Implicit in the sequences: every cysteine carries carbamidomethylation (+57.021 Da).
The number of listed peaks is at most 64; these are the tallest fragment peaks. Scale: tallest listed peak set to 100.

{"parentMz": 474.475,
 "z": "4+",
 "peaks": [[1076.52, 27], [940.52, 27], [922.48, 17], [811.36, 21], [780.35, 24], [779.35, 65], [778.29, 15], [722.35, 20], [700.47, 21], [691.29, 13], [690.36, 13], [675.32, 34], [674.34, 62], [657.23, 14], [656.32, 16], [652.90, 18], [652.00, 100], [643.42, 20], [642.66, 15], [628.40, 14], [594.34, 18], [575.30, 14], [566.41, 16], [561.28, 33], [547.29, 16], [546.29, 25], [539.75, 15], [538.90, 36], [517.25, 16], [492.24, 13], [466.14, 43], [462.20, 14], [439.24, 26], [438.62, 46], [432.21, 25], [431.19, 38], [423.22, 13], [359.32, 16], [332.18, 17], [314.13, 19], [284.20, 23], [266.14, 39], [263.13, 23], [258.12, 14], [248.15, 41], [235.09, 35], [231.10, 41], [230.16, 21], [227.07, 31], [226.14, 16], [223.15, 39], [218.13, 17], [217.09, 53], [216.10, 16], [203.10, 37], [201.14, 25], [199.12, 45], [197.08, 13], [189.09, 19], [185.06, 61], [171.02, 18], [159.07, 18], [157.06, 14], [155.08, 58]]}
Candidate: FDDTNPEK[Label:13C(6)15N(2)]EK[Label:13C(6)15N(2)]EDFEK[Label:13C(6)15N(2)]
ID confidence: high, 99%
Elemental formula: C63[13C]18H119N13[15N]6O32 | Calculated monoisotopic mass: 1893.8694 Da | Matched intensity: 25% | Bonds covered: 10 of 14 | Taxon: Homo sapiens | Measured neutral mass: 1893.871 Da | Order not shown by the fragments: F1-D2, D3-N5, K10-E11
What each peak is: 155.08 y1 | 284.20 y2 | 431.19 y3 | 216.10 y3++ | 546.29 y4 | 811.36 y6 | 940.52 y7 | 1076.52 y8 | 538.90 y8++ | 652.00 y10++ | 263.13 b2 | 690.36 b6 | 235.09 a2

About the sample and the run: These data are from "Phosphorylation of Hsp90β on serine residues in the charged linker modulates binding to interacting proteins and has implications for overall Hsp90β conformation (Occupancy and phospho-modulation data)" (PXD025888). organism=Homo sapiens. MS instrument: Orbitrap Fusion. Fragments were measured at unit resolution, so match them within 0.5 m/z.